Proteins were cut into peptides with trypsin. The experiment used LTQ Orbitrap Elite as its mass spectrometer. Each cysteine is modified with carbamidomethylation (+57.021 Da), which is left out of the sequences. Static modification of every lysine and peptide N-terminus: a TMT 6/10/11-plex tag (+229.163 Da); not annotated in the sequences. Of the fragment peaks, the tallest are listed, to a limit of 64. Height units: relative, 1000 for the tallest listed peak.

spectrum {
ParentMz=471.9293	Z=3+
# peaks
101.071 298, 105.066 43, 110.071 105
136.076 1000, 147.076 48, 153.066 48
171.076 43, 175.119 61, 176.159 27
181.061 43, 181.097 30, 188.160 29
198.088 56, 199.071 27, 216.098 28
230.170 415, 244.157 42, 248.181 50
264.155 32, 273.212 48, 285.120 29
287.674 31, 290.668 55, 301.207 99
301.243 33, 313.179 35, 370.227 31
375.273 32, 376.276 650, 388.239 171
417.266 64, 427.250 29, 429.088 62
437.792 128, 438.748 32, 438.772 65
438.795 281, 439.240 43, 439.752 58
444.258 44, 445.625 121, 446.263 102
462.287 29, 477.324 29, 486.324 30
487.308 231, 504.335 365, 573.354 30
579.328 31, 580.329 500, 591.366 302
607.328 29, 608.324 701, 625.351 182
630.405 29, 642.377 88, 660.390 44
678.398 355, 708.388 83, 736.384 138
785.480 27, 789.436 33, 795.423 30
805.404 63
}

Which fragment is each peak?
- 376.28: y1
- 504.34: y2
- 591.37: y3
- 678.40: y4
- 301.21: b1
- 388.24: b2
- 608.32: b4
- 736.38: b5
- 486.32: y2-H2O
- 487.31: y2-NH3
- 244.16: y2-NH3++
- 573.35: y3-H2O
- 287.67: y3-NH3++
- 660.39: y4-H2O
- 789.44: y5-NH3
- 370.23: b2-H2O
- 427.25: b3-H2O
- 805.40: b6-H2O
- 273.21: a1
- 417.27: a3
- 580.33: a4
- 708.39: a5
- 198.09: int QS-H2O
- 216.10: int QS
- 101.07: Q immonium
- 136.08: Y immonium
- 230.17: cleaved tag

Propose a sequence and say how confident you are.
ASGYQSSQK (prob. 99%)